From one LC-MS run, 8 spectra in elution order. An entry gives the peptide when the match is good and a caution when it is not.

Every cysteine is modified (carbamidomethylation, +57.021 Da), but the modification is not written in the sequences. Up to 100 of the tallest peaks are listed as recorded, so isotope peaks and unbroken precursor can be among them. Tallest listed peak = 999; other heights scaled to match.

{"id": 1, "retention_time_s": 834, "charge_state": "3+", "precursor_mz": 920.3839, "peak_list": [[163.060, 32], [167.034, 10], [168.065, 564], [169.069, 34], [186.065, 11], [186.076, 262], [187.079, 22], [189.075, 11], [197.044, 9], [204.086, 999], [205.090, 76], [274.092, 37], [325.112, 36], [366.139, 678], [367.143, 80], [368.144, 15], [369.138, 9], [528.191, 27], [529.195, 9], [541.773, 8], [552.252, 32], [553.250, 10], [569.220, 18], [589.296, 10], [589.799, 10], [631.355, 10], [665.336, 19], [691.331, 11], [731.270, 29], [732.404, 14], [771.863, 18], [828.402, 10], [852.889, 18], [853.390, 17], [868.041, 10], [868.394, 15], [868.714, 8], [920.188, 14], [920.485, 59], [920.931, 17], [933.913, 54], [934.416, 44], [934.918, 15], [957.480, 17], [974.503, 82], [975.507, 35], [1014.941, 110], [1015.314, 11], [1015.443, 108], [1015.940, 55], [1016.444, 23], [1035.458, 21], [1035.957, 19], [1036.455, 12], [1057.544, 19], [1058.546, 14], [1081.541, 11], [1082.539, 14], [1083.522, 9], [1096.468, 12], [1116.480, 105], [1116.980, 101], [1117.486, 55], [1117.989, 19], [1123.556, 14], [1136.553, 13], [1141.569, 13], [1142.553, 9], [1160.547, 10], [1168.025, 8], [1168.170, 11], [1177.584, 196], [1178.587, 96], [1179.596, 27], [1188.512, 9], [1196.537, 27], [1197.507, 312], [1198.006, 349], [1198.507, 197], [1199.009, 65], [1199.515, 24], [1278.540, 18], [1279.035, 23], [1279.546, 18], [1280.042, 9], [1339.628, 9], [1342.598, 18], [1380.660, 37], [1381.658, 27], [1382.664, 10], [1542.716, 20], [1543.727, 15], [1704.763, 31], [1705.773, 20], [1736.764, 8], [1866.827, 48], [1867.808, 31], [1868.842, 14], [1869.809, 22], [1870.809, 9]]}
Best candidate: N(HexNAc4Hex6)QTHAIYK
Match confidence: 90%
Annotated peaks: ox HexNAc = 204.086; ox HexHexNAc = 366.139; ox HexNAc-2H2O = 168.065; ox HexNAc-H2O = 186.076; Y1 = 1177.584; Y1 iso1 = 1178.587; Y0 = 974.503; ox HexHexNAc iso1 = 367.143; ox HexNAc iso1 = 205.090; Y5++ = 933.913; Y5 = 1866.827; Y5++ iso1 = 934.416; Y2 = 1380.660; Y0 iso1 = 975.507; ox HexNAc-2H2O iso1 = 169.069; b5 = 552.252; Y4 = 1704.763; Y1 iso2 = 1179.596; Y2 iso1 = 1381.658; ox Hex2HexNAc = 528.191; ox HexNAc-H2O iso1 = 187.079; Y4 iso1 = 1705.773; Y3 = 1542.716; b6 = 665.336; Y3++ = 771.863; Y4++ = 852.889; Y4++ iso1 = 853.390; ox HexHexNAc iso2 = 368.144; Y5++ iso2 = 934.918; Y3 iso1 = 1543.727; y6 = 732.404; Y1++ = 589.296; Y1++ iso1 = 589.799; b7 = 828.402; b5 iso1 = 553.250; Y2 iso2 = 1382.664; ox Hex2HexNAc iso1 = 529.195

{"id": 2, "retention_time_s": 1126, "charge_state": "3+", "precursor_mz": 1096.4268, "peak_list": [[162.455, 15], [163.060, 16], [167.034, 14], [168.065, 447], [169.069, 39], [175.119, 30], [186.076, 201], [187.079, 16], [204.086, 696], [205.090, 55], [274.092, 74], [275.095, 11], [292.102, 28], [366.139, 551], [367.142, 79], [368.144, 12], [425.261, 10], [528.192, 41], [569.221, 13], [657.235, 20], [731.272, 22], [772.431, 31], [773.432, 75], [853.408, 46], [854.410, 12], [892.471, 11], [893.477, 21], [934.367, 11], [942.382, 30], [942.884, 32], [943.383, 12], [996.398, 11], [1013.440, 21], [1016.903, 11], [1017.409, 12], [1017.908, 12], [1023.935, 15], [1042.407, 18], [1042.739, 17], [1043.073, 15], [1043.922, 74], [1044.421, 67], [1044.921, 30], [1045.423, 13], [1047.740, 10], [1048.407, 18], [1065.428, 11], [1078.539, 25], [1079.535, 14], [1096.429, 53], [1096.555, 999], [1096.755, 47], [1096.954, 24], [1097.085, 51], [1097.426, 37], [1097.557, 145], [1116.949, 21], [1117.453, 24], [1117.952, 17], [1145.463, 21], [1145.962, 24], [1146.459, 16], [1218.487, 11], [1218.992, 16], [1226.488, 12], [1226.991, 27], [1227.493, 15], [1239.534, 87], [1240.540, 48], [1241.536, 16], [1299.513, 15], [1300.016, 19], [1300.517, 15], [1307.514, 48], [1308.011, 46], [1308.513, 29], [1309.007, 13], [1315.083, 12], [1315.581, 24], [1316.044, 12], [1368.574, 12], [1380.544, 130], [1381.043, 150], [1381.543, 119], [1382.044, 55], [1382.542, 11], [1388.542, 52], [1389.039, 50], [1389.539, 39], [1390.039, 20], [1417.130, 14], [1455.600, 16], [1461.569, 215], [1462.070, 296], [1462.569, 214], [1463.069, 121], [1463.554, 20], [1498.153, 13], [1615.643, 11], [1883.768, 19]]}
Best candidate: GPNCSEPECPGNCHLR with an N-glycan of about 1404 Da, composition not settled
Match confidence: 90%
Annotated peaks: ox HexNAc = 204.086; ox HexHexNAc = 366.139; ox HexNAc-2H2O = 168.065; ox HexNAc-H2O = 186.076; y10 = 1239.534; ox HexHexNAc iso1 = 367.142; Y1++ = 1043.922; Y1++ iso1 = 1044.421; ox HexNAc iso1 = 205.090; precursor+++ = 1096.429; Y5++ = 1388.542; precursor+++ iso2 = 1097.085; Y5++ iso1 = 1389.039; y10 iso1 = 1240.540; Y4++ = 1307.514; precursor+++ iso1 = 1096.755; y7 = 853.408; Y4++ iso1 = 1308.011; ox Hex2HexNAc = 528.192; ox HexNAc-2H2O iso1 = 169.069; Y5++ iso2 = 1389.539; precursor+++ iso3 = 1097.426; Y0++ iso1 = 942.884; y1 = 175.119; Y0++ = 942.382; Y1++ iso2 = 1044.921; Y4++ iso2 = 1308.513; Y3++ iso1 = 1226.991; Y1+Fuc++ iso1 = 1117.453; Y2++ iso1 = 1145.962; Y2++ = 1145.463; y8 = 1013.440; Y1+Fuc++ = 1116.949; Y5++ iso3 = 1390.039; Y0 = 1883.768; Y1+Fuc++ iso2 = 1117.952; Y2+Fuc++ iso1 = 1218.992; y10 iso2 = 1241.536; y12 = 1455.600; ox HexNAc-H2O iso1 = 187.079; Y2++ iso2 = 1146.459; Y3++ iso2 = 1227.493; Y4++ iso3 = 1309.007; Y1++ iso3 = 1045.423; Y3++ = 1226.488; Y0++ iso2 = 943.383; y7 iso1 = 854.410; ox HexHexNAc iso2 = 368.144; y11 = 1368.574; Y2+Fuc++ = 1218.487; y13 = 1615.643; y3 = 425.261

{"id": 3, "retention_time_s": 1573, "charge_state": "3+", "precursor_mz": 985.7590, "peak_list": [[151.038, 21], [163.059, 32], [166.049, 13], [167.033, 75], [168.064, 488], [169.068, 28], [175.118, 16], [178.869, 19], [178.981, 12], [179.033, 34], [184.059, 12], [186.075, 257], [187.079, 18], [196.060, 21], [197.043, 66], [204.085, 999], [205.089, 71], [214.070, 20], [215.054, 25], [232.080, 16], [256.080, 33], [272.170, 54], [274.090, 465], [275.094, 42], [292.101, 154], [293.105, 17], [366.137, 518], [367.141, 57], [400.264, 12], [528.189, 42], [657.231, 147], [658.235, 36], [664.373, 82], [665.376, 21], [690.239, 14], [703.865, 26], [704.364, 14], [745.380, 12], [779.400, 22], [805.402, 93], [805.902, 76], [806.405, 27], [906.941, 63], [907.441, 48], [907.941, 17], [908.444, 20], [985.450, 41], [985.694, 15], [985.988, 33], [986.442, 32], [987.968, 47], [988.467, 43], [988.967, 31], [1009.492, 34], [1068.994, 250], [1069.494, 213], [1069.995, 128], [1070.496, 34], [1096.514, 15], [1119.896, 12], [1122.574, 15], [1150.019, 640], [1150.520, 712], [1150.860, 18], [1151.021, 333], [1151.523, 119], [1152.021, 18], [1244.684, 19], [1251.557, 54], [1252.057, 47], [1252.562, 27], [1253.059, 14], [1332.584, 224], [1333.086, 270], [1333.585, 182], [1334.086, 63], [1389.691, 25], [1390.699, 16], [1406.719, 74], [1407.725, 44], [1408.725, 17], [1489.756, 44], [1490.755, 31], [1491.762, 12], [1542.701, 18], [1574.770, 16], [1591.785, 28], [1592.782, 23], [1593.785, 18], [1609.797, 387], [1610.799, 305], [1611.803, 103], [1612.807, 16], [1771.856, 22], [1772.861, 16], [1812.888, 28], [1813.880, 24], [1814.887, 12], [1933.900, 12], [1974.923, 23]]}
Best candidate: GLN(HexNAc3Hex4NeuAc1)LTEDTYKPR
Match confidence: 90%
Annotated peaks: ox HexNAc = 204.085; Y5++ iso1 = 1150.520; Y5++ = 1150.019; ox HexHexNAc = 366.137; ox HexNAc-2H2O = 168.064; ox NeuAc-H2O = 274.090; Y1 = 1609.797; Y5++ iso2 = 1151.021; Y1 iso1 = 1610.799; ox HexNAc-H2O = 186.075; Y4++ = 1068.994; Y4++ iso1 = 1069.494; ox NeuAc = 292.101; ox HexHexNAcNeuAc = 657.231; Y4++ iso2 = 1069.995; Y5++ iso3 = 1151.523; Y1 iso2 = 1611.803; Y1++ = 805.402; y5 = 664.373; Y1++ iso1 = 805.902; Y0 = 1406.719; ox HexNAc iso1 = 205.089; Y2++ = 906.941; ox HexHexNAc iso1 = 367.141; y2 = 272.170; Y2++ iso1 = 907.441; Y3++ = 987.968; Y0 iso1 = 1407.725; Y3++ iso1 = 988.467; ox Hex2HexNAc = 528.189; ox NeuAc-H2O iso1 = 275.094; ox HexHexNAcNeuAc iso1 = 658.235; Y4++ iso3 = 1070.496; y8 = 1009.492; Y3++ iso2 = 988.967; ox HexNAc-2H2O iso1 = 169.068; Y2 = 1812.888; Y1++ iso2 = 806.405; Y0++ = 703.865; Y2 iso1 = 1813.880; Y3 = 1974.923; y6 = 779.400; y5 iso1 = 665.376; Y2++ iso3 = 908.444; ox HexNAc-H2O iso1 = 187.079; Y0 iso2 = 1408.725; ox NeuAc iso1 = 293.105; Y2++ iso2 = 907.941; Y1 iso3 = 1612.807; y1 = 175.118; y9 = 1122.574; Y0++ iso1 = 704.364; y3 = 400.264; Y2 iso2 = 1814.887

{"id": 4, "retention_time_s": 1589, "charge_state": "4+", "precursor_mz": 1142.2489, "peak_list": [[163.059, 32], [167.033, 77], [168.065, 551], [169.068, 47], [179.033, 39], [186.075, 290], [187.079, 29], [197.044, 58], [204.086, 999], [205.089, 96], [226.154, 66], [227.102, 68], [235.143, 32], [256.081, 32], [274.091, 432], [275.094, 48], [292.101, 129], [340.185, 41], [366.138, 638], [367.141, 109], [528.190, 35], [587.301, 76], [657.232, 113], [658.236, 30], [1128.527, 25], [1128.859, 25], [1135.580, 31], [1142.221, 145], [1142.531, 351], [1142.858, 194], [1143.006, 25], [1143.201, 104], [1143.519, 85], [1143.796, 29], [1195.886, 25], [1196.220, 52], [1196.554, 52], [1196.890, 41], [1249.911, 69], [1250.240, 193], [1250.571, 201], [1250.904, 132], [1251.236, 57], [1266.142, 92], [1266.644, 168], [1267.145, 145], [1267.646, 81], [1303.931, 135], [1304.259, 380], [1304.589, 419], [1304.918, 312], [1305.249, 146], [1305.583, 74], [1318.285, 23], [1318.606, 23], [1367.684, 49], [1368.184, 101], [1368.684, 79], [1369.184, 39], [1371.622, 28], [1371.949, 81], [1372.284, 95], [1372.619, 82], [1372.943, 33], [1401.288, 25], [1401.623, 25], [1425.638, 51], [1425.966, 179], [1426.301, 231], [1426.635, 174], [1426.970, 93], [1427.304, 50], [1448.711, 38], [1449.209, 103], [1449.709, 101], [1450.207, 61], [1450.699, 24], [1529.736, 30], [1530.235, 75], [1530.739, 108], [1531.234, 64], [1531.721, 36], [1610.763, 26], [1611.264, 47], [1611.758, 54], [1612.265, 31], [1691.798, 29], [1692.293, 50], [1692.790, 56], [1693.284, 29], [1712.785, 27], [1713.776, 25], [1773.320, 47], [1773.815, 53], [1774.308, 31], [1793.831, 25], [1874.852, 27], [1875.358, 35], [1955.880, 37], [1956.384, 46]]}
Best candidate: VYPELPKPSISSN(HexNAc4Hex7NeuAc1)NSKPVEDK
Match confidence: 90%
Annotated peaks: ox HexNAc = 204.086; ox HexHexNAc = 366.138; ox HexNAc-2H2O = 168.065; ox NeuAc-H2O = 274.091; ox HexNAc-H2O = 186.075; Y1++ iso1 = 1266.644; Y1++ iso2 = 1267.145; ox NeuAc = 292.101; ox HexHexNAcNeuAc = 657.232; ox HexHexNAc iso1 = 367.141; Y4++ iso2 = 1530.739; Y3++ iso1 = 1449.209; Y2++ iso1 = 1368.184; Y3++ iso2 = 1449.709; ox HexNAc iso1 = 205.089; Y1++ = 1266.142; Y1++ iso3 = 1267.646; Y2++ iso2 = 1368.684; y5 = 587.301; Y4++ iso1 = 1530.235; internal-PE = 227.102; internal-PK = 226.154; Y4++ iso3 = 1531.234; Y3++ iso3 = 1450.207; Y5++ iso2 = 1611.758; Y2++ = 1367.684; ox NeuAc-H2O iso1 = 275.094; ox HexNAc-2H2O iso1 = 169.068; Y5++ iso1 = 1611.264; internal-PEL = 340.185; Y2++ iso3 = 1369.184; Y3++ = 1448.711; ox Hex2HexNAc = 528.190; a2 = 235.143; Y5++ iso3 = 1612.265; ox HexHexNAcNeuAc iso1 = 658.236; Y4++ = 1529.736; ox HexNAc-H2O iso1 = 187.079; Y5++ = 1610.763

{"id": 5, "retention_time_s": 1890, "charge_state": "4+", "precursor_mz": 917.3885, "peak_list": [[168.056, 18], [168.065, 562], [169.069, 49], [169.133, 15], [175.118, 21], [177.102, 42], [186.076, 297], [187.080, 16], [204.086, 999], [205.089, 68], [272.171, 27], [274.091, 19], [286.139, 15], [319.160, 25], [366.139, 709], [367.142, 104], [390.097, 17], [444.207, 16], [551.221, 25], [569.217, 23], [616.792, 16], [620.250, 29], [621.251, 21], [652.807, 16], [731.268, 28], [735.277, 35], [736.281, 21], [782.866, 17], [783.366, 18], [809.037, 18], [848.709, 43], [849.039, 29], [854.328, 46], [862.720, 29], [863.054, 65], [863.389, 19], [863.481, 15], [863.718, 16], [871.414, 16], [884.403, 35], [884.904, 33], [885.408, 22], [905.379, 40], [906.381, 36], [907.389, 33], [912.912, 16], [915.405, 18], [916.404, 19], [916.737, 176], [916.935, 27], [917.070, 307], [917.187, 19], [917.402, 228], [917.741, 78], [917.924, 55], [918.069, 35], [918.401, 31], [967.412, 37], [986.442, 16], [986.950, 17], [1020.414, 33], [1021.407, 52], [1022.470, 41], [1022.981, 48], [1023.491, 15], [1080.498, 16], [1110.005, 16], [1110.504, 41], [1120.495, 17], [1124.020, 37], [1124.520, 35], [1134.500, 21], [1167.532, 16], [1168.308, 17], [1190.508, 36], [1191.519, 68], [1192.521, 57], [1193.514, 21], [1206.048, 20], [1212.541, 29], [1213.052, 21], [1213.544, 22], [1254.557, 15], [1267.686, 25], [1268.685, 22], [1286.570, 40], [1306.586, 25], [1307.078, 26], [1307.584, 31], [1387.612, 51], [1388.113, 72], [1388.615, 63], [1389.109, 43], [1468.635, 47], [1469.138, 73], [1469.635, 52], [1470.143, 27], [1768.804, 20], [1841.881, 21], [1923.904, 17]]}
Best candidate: YLPVN(HexNAc5Hex5)SSLLTSDCSER
Match confidence: 90%
Annotated peaks: ox HexNAc = 204.086; ox HexHexNAc = 366.139; ox HexNAc-2H2O = 168.065; ox HexNAc-H2O = 186.076; ox HexHexNAc iso1 = 367.142; ox HexNAc iso1 = 205.089; ox HexNAc-2H2O iso1 = 169.069; Y1++ iso1 = 1022.981; y7 = 854.328; Y1++ = 1022.470; Y2++ = 1124.020; y8 = 967.412; Y2++ iso1 = 1124.520; y6-H2O = 735.277; y4 = 551.221; y6-H2O iso1 = 736.281; y1 = 175.118; y14++ iso1 = 783.366; y14++ = 782.866; ox HexNAc-H2O iso1 = 187.080; y9 = 1080.498; y10 = 1167.532; Y1++ iso2 = 1023.491; y11 = 1254.557

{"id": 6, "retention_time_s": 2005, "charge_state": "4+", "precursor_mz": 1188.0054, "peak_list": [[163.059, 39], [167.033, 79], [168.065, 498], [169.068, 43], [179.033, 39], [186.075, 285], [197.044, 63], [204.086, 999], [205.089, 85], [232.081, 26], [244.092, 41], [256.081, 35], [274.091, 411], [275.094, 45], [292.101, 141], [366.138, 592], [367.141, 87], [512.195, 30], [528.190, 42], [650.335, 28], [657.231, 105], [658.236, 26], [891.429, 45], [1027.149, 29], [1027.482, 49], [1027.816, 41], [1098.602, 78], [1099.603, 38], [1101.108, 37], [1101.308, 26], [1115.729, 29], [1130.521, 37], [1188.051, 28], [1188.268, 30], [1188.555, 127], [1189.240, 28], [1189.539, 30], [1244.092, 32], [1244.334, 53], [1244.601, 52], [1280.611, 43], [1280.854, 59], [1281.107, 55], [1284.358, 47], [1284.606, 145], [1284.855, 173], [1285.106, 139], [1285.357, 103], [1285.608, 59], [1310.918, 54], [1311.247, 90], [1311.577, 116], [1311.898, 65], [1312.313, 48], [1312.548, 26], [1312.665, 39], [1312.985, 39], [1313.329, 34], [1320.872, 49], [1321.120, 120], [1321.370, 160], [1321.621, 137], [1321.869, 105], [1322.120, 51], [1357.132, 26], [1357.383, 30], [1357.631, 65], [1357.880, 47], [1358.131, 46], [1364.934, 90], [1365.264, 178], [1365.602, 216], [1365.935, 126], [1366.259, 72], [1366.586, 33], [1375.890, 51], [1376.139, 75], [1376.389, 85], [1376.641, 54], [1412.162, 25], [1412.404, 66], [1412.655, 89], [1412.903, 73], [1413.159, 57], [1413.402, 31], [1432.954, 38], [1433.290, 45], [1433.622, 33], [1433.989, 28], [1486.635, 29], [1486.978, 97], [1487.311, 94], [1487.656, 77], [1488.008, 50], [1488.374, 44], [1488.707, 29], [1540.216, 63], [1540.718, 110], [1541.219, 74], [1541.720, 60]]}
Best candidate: not identified

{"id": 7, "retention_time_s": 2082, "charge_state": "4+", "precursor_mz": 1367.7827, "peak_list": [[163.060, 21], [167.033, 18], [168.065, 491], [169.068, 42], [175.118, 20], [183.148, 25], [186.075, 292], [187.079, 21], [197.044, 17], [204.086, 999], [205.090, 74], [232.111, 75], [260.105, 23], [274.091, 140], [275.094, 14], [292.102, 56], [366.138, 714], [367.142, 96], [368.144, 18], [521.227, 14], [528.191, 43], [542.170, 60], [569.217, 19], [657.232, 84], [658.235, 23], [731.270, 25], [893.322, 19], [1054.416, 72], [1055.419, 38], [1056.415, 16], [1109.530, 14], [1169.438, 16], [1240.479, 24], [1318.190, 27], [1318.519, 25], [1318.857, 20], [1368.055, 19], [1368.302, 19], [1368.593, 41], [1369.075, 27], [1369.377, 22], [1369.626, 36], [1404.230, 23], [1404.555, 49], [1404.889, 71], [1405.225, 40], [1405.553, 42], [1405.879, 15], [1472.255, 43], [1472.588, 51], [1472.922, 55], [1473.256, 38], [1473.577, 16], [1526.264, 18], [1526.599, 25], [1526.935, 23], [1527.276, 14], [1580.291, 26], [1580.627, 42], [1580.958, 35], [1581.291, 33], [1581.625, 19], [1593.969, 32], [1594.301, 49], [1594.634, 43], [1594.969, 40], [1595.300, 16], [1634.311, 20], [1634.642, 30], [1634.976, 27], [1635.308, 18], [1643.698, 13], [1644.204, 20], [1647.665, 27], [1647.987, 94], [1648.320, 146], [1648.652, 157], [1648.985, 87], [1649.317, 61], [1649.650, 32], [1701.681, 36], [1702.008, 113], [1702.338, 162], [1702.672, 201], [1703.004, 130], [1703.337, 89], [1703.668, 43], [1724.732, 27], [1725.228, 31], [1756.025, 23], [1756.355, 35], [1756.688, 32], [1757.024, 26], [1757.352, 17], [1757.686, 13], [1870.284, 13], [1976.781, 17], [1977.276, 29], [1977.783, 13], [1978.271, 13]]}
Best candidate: CVPLNNGCGCWANGTYHEAGSEFWADGTCSQWCR plus an N-glycan near 1461 Da; its composition is open
Match confidence: 90%
Annotated peaks: ox HexNAc = 204.086; ox HexHexNAc = 366.138; ox HexNAc-2H2O = 168.065; ox HexNAc-H2O = 186.075; ox HexHexNAc iso1 = 367.142; a2 = 232.111; ox HexNAc iso1 = 205.090; y8 = 1054.416; Y1+++ iso2 = 1404.889; Y1+++ iso1 = 1404.555; ox Hex2HexNAc = 528.191; ox HexNAc-2H2O iso1 = 169.068; Y1+++ iso3 = 1405.225; y8 iso1 = 1055.419; y10 = 1240.479; Y1+++ = 1404.230; b2 = 260.105; ox HexNAc-H2O iso1 = 187.079; y1 = 175.118; ox HexHexNAc iso2 = 368.144; y8 iso2 = 1056.415; y9 = 1169.438; y3 = 521.227

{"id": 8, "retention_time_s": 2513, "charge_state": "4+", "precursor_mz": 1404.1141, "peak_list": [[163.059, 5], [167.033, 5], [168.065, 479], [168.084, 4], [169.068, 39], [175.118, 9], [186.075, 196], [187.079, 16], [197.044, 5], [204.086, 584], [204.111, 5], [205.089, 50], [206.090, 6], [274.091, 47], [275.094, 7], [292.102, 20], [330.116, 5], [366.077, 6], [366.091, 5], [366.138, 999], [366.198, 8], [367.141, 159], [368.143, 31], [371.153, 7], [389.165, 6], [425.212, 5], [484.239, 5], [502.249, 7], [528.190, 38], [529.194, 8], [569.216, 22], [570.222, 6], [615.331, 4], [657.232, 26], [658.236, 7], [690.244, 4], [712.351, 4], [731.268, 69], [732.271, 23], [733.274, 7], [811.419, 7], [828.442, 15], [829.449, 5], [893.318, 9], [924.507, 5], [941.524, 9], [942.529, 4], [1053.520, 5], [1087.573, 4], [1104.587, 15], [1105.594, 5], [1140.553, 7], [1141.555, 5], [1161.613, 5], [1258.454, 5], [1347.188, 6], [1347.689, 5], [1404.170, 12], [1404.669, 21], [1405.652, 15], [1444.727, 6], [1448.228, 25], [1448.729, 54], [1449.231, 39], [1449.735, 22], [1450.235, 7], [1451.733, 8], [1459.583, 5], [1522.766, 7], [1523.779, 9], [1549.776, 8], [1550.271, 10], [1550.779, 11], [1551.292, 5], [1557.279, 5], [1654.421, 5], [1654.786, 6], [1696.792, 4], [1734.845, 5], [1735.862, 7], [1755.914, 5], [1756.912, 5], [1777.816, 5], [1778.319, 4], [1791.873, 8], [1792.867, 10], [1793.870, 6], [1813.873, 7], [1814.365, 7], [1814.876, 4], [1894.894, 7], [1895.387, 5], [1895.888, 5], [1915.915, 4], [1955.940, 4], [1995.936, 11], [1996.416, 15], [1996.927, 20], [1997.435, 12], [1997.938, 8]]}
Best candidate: no peptide assigned

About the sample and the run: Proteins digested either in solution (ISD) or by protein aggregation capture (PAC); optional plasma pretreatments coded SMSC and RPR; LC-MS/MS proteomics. Enzyme: trypsin. Fragmentation method: HCD.